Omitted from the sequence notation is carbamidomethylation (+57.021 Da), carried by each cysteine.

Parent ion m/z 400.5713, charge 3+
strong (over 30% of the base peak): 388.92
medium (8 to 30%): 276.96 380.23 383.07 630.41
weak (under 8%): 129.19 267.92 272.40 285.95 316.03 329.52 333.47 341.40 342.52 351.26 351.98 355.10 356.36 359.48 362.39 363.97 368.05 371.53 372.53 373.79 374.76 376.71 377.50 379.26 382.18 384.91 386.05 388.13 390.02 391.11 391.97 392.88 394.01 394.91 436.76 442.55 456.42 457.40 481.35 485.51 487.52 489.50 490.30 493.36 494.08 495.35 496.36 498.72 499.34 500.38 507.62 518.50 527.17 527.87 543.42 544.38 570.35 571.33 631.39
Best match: KPATTASSPLVK
Estimated confidence: 0.98
Molecular formula: C53H94N14O17
Calculated monoisotopic mass: 1198.6921 Da
Error: -0.1 ppm
Share of listed intensity explained: 17%
Bond coverage: 4 of 11
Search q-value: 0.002
Measured neutral mass: 1198.692 Da
Residues the ladder does not order: K1-T5, P9-K12
Peaks accounted for: 456.42 = y4, 543.42 = y5 +S, 630.41 = y6 +S, 499.34 = b5, 570.35 = b6 +A, 380.23 = b4-H2O, 276.96 = b6-H2O^2+, 544.38 = y5 isotope, 571.33 = b6 isotope, 631.39 = y6 isotope

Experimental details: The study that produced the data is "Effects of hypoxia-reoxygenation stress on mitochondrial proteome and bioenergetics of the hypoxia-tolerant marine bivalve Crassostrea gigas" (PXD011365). Organism of origin: Magallana gigas. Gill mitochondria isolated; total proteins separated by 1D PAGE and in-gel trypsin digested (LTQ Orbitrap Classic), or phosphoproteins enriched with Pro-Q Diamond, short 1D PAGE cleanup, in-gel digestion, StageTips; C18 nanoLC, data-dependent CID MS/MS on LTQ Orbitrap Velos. The sample: material: gill mitochondria; extract: phosphoprotein-enriched mitochondrial proteins. The digesting enzyme was trypsin. Frag. method: CID. Low-resolution MS/MS; allow 0.5 m/z on fragment masses.